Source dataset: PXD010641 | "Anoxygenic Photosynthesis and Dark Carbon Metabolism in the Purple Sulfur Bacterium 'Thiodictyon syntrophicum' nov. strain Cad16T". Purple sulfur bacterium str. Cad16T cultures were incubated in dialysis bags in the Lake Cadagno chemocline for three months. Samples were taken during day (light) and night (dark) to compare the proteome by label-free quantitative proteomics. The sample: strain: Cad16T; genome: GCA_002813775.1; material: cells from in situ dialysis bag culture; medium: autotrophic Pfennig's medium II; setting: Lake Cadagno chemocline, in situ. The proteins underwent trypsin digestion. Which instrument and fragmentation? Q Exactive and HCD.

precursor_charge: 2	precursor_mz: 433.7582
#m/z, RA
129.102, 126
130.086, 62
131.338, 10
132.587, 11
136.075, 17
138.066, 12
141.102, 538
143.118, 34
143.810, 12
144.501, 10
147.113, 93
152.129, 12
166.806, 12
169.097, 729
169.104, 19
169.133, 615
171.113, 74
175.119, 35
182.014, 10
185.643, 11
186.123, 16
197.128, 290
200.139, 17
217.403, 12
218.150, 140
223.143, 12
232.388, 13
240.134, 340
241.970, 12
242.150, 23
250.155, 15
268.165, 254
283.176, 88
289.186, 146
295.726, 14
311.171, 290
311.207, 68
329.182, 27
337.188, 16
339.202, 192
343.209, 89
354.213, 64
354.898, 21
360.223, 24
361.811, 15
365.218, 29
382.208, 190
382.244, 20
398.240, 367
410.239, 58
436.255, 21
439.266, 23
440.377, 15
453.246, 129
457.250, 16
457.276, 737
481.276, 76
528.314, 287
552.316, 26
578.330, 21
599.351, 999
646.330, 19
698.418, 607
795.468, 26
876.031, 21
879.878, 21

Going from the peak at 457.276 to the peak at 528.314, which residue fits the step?
Observed difference: 71.038. Matching residue: alanine (A). Residue mass: 71.037.

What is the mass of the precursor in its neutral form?
865.502 Da. Working: subtract the proton mass 1.00728 from the m/z, then multiply by 2.

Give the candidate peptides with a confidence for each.
1. APVAAPAAAK (prob. 99%)

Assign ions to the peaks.
129.102 y1-H2O; 130.086 y1-NH3; 141.102 a2; 143.118 VA-CO internal; 147.113 y1; 169.097 b2; 169.133 PV-CO internal; 171.113 VA internal; 197.128 PV internal; 200.139 y2-H2O; 218.150 y2; 240.134 AAP internal; 242.150 VAA internal; 250.155 b3-H2O; 268.165 b3; 289.186 y3; 311.171 AAPA internal; 311.207 a4; 339.202 b4; 360.223 y4; 382.244 a5; 398.240 y9 2+; 410.239 b5; 436.255 PVAAP internal; 457.276 y5; 528.314 y6; 578.330 b7; 599.351 y7; 698.418 y8; 795.468 y9

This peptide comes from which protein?
Antenna complex alpha/beta subunit domain-containing protein (THSYN_31120, A0A2K8UJJ5), residues 74 to 83.

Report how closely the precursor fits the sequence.
m/z (calc) = 433.7584; error = -0.4 ppm.

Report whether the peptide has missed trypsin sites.
The peptide contains none.

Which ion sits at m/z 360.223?
m/z 360.223 is y4: the last 4 residues (AAAK), charge 1+.